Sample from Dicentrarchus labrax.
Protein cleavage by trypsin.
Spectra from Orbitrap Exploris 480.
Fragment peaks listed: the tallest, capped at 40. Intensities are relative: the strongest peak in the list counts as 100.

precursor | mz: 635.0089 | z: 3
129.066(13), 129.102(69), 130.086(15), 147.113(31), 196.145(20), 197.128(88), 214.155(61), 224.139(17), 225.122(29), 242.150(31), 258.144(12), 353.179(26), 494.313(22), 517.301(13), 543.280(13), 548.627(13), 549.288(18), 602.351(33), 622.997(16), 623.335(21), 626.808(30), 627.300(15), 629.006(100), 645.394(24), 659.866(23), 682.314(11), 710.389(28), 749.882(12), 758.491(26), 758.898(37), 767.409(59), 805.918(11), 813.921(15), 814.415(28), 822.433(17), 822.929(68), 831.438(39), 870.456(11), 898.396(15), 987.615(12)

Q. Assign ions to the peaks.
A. 147.113 = y1+ +K, 517.301 = y4+ +ELQ, 645.394 = y5+ +K, 987.615 = y8+ +TKI, 494.313 = y8++, 602.351 = y10++ +SE, 659.866 = y11++ +D, 710.389 = y12++ +T, 767.409 = y13++ +N, 831.438 = y14++ +Q, 242.150 = b2+ +QL, 129.102 = y1-H2O+, 130.086 = y1-NH3+, 258.144 = y2-NH3+, 758.898 = y13-NH3++, 822.433 = y14-H2O++, 822.929 = y14-NH3++, 224.139 = b2-H2O+, 225.122 = b2-NH3+, 353.179 = b3-NH3+, 682.314 = b6-H2O+, 898.396 = b8-H2O+, 805.918 = b14-H2O++, 214.155 = a2+, 629.006 = prec-H2O+++

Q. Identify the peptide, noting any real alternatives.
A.
#1 QLQNTDSETKIKELQK [near certain]

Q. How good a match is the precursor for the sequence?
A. That is an error of -0.5 ppm, since the calculated m/z is 635.0092.

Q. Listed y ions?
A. y1, y4, y5, y8, y10, y11, y12, y13 and y14.